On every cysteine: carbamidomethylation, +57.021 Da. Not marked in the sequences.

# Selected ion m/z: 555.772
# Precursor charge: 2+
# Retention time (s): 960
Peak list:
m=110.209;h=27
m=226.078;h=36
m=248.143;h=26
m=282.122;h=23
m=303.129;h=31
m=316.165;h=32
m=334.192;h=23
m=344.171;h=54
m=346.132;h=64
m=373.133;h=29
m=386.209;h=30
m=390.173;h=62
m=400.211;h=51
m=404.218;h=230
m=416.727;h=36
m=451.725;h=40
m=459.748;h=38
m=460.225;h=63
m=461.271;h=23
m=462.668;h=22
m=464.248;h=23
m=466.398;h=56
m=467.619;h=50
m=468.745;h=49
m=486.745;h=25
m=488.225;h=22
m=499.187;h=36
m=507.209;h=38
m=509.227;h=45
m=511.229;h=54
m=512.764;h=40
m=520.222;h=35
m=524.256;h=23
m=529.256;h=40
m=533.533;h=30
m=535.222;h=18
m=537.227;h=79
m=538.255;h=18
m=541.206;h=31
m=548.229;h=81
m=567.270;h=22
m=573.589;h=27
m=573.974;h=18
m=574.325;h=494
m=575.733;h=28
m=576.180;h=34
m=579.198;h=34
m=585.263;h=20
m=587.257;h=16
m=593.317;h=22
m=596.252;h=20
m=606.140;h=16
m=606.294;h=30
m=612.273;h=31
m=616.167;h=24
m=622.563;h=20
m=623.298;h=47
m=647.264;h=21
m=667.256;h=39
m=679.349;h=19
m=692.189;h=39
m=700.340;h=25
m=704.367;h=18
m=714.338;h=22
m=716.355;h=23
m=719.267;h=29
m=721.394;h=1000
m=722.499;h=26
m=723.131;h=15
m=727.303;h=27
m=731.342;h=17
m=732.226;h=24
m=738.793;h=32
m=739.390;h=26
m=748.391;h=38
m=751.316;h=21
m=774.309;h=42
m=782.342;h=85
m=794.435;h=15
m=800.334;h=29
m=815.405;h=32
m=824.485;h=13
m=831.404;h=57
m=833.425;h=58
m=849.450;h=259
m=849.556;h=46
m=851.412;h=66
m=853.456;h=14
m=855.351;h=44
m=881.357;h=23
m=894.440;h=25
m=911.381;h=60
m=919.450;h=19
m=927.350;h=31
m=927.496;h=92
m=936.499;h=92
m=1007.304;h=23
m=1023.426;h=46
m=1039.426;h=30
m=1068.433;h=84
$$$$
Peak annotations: 303.13: int(SSQ), 373.13: b4-NH3, 386.21: y4-H2O, 404.22: y4, 468.75: y9 2+, 537.23: b5, 574.33: y6, 704.37: y7-NH3, 721.39: y7, 849.45: y8, 919.45: y9-NH3
Peptide call: SSSQFGLATGR (very strong, 99%)
Mods: none; Bonds covered: 5 of 10; Source protein: tyrosinase (PDIGIT_LOCUS11558, A0A9W4ULZ7); Protein positions: 285-295; Precursor neutral mass: 1109.529 Da; Peptide ends: one end was not made by the enzyme; Order not fixed by the main ion series: G6-L7, A8-R11

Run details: This one is from Periconia digitata. Experimental condition: strain: Y3 (CNCM I-4278); material: mycelium. enzyme=trypsin. The spectra were recorded on timsTOF Pro.